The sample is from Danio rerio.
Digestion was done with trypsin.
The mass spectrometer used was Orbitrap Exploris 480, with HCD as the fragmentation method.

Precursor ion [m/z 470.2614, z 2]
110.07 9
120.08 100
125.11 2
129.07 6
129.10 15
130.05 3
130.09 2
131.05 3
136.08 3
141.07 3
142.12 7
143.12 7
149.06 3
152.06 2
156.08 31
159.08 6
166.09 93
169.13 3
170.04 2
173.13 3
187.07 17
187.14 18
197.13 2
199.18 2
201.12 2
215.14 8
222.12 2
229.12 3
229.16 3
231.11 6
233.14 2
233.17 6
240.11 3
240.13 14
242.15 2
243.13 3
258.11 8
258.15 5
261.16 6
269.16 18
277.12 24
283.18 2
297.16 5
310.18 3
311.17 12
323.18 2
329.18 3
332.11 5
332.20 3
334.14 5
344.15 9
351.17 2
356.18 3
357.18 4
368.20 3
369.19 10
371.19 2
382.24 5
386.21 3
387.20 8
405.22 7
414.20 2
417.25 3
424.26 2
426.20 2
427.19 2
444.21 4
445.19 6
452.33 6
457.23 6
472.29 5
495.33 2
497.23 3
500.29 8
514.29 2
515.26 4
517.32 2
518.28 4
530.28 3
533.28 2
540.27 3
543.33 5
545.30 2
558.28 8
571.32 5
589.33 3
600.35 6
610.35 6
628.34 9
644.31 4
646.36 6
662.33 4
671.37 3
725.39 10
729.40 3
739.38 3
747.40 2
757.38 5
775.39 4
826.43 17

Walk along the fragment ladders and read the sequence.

With a charge of 2+, the precursor at m/z 470.2614 amounts to 938.508 Da as a neutral molecule.

Start at 19.018 (water plus a proton) and follow the y series from the C-terminus:
y1 156.08: +137.06 = H
y2 269.16: +113.08 = L/I
y3 382.24: +113.08 = L/I
y4 495.33: +113.09 = L/I
y6 725.39: +230.06 = a gap consistent with D + D
y7 826.43: +101.04 = T
Last y ion to whole peptide (MH+): 113.09 = L/I

b ions in order from the N-terminus, measured from a proton (1.007):
b2 215.14: +214.13 = possibly L/I + T
b4 445.19: +230.05 = a gap consistent with D + D
b5 558.28: +113.09 = L/I
b6 671.37: +113.09 = L/I
Whole peptide (MH+, less water) minus the last b ion: 250.13 = possibly H + L/I

These steps get as far as LT<gap 230.05>LLLH, leaving the gaps open. L = Leu or Ile.

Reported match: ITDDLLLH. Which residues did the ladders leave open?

DD weighs 230.054, for the gap of 230.05.
Its calculated mass is 938.507 Da, and the precursor gives 938.508.

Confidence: secure, 99%
Assignments:
* 110.07 = Imm-H
* 156.08 = y_1
* 187.14 = a_2
* 197.13 = b_2-H2O
* 215.14 = b_2
* 269.16 = y_2
* 332.11 = TDD internal
* 344.15 = DDL internal
* 382.24 = y_3
* 427.19 = b_4-H2O
* 445.19 = b_4
* 457.23 = DDLL internal
* 495.33 = y_4
* 530.28 = a_5
* 540.27 = b_5-H2O
* 558.28 = b_5
* 671.37 = b_6
* 725.39 = y_6
* 826.43 = y_7